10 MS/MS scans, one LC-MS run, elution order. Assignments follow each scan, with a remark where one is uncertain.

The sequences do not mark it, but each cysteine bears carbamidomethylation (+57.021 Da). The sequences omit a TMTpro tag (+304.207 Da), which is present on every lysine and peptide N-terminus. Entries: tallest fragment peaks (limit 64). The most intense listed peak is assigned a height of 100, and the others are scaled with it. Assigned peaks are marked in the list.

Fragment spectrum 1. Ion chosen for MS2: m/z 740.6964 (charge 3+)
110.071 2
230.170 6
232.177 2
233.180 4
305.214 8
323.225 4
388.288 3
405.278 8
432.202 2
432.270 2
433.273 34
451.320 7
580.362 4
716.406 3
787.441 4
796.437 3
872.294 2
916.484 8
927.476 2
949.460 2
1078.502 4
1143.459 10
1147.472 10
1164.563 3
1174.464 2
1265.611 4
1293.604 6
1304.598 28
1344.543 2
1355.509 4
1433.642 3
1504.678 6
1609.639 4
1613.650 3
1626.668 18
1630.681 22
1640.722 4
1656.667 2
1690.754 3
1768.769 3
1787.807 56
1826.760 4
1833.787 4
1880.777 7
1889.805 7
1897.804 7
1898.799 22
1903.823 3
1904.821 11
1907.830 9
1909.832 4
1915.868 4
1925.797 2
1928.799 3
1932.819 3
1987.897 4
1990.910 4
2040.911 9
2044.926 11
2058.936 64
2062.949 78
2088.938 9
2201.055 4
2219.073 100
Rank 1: no reliable match

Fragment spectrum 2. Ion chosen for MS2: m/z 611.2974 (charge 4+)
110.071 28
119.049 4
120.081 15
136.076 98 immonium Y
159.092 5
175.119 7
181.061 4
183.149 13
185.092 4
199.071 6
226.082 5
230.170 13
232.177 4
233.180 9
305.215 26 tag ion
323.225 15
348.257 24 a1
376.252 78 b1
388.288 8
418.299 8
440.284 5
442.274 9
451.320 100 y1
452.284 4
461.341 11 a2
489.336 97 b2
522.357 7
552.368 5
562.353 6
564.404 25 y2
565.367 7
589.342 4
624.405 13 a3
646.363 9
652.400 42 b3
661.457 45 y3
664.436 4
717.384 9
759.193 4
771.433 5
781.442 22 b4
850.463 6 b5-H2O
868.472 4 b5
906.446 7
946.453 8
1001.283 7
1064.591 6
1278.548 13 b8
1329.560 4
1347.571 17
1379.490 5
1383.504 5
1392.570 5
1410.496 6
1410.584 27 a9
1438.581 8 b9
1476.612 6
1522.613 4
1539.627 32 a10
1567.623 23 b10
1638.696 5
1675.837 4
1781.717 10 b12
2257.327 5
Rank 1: ALYESEENCEVDPIK, carrying a calcium ion in place of two protons (+37.947 Da) at an undetermined site
Estimated probability: 90%
Could also be: none close

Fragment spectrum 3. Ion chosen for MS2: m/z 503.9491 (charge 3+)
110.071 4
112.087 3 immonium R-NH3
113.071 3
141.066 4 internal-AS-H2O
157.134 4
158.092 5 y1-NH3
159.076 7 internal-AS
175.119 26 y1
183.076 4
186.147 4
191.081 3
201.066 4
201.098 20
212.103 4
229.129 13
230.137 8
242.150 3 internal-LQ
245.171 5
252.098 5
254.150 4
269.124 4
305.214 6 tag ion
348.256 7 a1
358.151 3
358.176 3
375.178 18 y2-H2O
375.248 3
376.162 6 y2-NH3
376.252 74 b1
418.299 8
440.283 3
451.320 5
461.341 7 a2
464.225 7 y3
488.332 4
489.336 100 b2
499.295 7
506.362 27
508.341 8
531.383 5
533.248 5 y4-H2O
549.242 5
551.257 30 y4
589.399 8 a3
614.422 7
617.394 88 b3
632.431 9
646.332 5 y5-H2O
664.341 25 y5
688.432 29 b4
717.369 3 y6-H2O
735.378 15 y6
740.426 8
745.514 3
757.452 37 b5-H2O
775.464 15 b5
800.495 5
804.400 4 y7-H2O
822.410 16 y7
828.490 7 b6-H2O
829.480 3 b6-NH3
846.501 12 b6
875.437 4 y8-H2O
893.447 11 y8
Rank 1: ALQASALSAW[+31.9898]R
Estimated probability: 90%
Could also be: none close
Intensity explained: 74%

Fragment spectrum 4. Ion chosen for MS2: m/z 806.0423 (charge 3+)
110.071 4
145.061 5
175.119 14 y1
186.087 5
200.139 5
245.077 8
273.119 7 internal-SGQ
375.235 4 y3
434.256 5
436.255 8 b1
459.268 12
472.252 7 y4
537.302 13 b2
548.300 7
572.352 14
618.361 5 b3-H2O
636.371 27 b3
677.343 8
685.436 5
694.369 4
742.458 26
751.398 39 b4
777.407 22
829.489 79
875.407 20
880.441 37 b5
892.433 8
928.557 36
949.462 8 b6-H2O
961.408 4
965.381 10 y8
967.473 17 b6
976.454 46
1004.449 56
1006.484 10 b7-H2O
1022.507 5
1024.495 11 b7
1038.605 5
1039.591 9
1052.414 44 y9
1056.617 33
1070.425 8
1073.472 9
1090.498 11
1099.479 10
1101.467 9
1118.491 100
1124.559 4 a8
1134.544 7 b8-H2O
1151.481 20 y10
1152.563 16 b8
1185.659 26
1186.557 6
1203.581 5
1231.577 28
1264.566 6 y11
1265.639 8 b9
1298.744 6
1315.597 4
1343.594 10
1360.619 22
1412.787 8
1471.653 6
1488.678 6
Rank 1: MTVDESGQLVSCSMDD[-18.0106]TVR
Estimated probability: 50%
Could also be: MTVDESGQLVSCS[-18.0106]MDDTVR [20%]; MTVDESGQLVSCSMD[-18.0106]DTVR [5%]; MTVDESGQLVSCSMDDT[-18.0106]VR [5%]

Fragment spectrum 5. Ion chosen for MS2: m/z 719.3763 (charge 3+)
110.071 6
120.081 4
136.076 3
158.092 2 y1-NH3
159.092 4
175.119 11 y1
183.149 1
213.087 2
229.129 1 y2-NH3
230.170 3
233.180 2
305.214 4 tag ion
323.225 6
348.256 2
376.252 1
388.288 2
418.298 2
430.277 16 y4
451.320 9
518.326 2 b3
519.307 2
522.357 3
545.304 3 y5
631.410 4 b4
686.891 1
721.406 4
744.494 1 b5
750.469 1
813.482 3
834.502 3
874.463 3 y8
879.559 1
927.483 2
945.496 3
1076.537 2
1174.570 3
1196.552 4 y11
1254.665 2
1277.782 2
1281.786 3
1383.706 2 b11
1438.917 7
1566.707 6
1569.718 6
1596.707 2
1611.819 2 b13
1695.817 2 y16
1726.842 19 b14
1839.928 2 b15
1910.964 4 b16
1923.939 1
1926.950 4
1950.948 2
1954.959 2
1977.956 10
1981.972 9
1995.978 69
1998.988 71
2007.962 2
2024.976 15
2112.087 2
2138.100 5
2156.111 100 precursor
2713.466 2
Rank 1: GVGIISEGNETVEDIAAR, carrying a sodium ion in place of a proton (+21.982 Da) at an undetermined site
Estimated probability: 90%
Could also be: none close

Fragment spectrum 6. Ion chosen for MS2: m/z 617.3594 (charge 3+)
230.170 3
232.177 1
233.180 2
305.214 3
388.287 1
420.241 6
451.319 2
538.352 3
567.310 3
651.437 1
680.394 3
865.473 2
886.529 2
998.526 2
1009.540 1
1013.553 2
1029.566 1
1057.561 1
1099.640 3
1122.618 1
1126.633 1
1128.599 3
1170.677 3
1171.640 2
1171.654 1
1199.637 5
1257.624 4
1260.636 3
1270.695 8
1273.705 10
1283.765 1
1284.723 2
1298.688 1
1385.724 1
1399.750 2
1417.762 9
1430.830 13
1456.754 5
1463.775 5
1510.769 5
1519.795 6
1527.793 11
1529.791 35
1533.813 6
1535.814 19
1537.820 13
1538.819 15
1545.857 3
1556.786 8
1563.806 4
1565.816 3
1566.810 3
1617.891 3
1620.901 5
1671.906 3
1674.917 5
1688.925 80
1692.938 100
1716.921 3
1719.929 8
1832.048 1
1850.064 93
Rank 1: unknown

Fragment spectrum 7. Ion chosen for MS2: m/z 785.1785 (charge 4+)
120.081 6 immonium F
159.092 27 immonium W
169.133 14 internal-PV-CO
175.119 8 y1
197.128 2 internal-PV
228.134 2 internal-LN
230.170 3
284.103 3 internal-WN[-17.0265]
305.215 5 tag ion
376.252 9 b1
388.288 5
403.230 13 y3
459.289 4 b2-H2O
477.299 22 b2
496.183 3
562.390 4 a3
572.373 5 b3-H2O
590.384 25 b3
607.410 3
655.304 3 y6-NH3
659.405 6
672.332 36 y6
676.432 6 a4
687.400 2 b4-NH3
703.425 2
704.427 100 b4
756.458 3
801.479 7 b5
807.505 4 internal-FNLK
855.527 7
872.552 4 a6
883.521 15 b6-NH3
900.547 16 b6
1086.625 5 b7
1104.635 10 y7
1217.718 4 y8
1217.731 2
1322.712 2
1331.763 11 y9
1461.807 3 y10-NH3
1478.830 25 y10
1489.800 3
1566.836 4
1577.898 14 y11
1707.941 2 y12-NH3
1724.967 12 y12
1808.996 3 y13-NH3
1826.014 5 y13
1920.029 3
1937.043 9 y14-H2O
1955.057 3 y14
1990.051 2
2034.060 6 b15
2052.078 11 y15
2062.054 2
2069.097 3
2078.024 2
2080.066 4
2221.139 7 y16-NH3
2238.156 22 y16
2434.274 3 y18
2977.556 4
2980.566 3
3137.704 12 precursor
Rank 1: ATLNPVWN[-17.0265]ETFVFNLKPGDVER
Estimated probability: 75%
Could also be: none close

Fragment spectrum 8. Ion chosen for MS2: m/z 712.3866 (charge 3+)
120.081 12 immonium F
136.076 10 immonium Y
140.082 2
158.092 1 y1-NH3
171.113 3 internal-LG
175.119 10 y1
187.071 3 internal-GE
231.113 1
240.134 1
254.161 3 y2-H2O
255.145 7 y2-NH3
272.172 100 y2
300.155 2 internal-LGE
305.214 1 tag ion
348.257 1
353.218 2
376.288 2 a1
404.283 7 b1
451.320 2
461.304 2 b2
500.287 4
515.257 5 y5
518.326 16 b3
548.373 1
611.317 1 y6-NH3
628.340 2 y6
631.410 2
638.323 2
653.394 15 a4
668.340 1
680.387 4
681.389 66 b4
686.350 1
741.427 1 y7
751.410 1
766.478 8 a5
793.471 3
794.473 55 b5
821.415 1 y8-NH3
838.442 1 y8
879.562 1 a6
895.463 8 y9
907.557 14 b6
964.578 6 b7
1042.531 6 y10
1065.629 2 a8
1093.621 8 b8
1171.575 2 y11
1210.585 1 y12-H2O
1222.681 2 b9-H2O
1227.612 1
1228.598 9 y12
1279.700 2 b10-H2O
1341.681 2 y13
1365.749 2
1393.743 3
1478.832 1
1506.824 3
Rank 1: VGGYILGEFGN[-17.0265]LIAGDPR
Estimated probability: 75%
Could also be: none close

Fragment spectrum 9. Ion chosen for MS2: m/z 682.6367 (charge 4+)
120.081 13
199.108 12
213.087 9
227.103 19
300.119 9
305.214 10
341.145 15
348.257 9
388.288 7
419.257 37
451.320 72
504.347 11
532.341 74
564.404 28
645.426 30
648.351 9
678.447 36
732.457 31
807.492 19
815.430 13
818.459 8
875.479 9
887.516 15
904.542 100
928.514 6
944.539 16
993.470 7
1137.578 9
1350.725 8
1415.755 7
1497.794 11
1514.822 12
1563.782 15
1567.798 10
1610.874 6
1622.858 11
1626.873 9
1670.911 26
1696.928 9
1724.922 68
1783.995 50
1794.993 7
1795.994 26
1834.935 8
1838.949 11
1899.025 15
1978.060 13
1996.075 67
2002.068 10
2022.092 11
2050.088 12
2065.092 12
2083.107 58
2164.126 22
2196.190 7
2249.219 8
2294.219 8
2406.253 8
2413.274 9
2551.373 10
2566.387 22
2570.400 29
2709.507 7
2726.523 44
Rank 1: unidentified

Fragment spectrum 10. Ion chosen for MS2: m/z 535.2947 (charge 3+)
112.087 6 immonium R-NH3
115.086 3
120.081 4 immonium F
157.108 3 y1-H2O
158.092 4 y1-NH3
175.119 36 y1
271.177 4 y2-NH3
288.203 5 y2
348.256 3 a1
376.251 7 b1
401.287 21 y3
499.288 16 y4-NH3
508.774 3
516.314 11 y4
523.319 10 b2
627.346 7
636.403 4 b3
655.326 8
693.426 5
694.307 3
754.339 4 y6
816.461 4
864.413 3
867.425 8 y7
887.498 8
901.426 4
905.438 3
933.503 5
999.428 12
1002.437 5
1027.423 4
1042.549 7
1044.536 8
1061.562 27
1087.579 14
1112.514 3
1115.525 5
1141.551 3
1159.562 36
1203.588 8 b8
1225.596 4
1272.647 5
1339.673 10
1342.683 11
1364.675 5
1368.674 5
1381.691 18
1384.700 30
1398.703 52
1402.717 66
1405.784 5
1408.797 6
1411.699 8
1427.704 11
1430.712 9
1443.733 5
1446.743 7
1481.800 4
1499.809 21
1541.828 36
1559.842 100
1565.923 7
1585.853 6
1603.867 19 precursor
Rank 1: AFLTLAEDILR plus a calcium ion in place of two protons (+37.947 Da), site not determined
Estimated probability: 90%
Could also be: none close

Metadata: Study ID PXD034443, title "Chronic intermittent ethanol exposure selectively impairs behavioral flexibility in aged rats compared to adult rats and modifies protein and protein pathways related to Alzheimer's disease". The sample comes from Rattus norvegicus. Experimental condition: material: hippocampus; time: aged (70 weeks old at start); tmt mix: ethanol gavage and water gavage rats; fraction: 14. Proteins were proteolysed with trypsin. Spectra were acquired on Q Exactive HF.